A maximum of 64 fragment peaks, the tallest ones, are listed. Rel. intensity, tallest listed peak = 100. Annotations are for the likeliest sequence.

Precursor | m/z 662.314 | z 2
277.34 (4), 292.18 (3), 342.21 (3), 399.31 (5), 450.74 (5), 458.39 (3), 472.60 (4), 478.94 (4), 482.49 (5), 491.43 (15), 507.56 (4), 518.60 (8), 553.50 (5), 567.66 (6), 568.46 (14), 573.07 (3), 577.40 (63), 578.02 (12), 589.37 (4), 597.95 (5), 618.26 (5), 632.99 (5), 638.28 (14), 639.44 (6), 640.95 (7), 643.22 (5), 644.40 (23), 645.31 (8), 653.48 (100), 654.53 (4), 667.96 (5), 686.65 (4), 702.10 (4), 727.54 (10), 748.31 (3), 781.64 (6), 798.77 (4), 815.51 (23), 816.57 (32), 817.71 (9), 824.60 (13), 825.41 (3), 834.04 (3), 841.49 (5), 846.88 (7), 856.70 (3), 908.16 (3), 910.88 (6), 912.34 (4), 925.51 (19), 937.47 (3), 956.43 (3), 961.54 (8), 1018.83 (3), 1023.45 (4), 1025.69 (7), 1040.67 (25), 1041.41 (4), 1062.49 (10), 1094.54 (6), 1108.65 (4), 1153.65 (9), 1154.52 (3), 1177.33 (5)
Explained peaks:
491.43 → y4
638.28 → y5
824.60 → y6
925.51 → y7
1040.67 → y8
1153.65 → y9
577.40 → y9 2+
399.31 → b4
686.65 → b6
961.54 → b8
1062.49 → b9
1023.45 → y8-NH3
568.46 → y9-H2O 2+
482.49 → b5-H2O
815.51 → b7-H2O
653.48 → precursor-H2O 2+
639.44 → y5 isotope
825.41 → y6 isotope
1154.52 → y9 isotope
Top candidate: AVIDTWM(ox)QTDK, 0.99
Elemental formula: C57H90N14O20S; Calculated monoisotopic mass: 1322.6177 Da; Matched intensity: 56%; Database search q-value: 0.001; Organism: Butyrivibrio fibrisolvens; Measured neutral mass: 1322.613 Da; Stretches of unproven order: A1-V2, D10-K11

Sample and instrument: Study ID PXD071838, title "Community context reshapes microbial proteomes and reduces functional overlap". Pellets sonicated, supernatant proteins enriched with StrataClean beads; SDS-PAGE lanes cut and in-gel digested (pairwise pellets: S-Trap plus basic pH RP fractionation). C18 nanoLC 100 min gradient, CID on LTQ Orbitrap, Orbitrap Velos Pro or Orbitrap Elite. The protease used was trypsin. Tandem mass spectra were obtained by CID. Fragment masses are of low resolution, good to about 0.5 m/z.